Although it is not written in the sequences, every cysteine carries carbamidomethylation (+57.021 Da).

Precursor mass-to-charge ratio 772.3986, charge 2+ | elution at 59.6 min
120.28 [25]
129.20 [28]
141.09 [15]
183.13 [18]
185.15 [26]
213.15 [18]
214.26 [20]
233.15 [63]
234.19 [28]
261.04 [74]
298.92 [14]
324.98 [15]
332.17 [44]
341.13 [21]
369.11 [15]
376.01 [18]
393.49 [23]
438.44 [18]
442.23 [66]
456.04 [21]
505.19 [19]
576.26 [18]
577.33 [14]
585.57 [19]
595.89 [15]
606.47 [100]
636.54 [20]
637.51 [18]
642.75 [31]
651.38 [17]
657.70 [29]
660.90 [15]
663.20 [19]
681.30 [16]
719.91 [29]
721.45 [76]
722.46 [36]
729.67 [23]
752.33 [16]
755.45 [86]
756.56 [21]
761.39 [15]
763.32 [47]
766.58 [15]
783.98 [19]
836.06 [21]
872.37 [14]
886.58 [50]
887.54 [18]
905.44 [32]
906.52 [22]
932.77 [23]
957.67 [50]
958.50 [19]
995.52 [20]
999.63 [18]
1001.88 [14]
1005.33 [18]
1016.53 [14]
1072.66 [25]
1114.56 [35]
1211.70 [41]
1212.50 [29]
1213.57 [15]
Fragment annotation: 369.11 -> b(4)-H2O | 442.23 -> y(4) | 755.45 -> y(8) | 756.56 -> y(8) 13C | 763.32 -> prec-H2O^2+ | 886.58 -> y(9) | 887.54 -> y(9) 13C | 957.67 -> y(10) | 958.50 -> y(10) 13C
Possible sequences:
- ESGLSIAMGNAAPAVR 0.90
Modified residues: none
Calculated mass: 1542.7824 Da
Precursor mass error: +0.1 ppm
Bonds covered: 4 of 15
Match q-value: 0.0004
Order not shown by the fragments: E1-I6, G9-A12, P13-R16

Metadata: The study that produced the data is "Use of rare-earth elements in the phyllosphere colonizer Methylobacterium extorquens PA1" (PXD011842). The sample comes from Methylorubrum extorquens PA1. Recorded for this sample: strain: PA1; material: bacterial cells; setting: in planta (Arabidopsis thaliana phyllosphere). Digested with trypsin. For these measurements the instrument was Orbitrap Fusion and fragmentation was done by HCD. The fragment scans are low resolution (about ±0.5 m/z).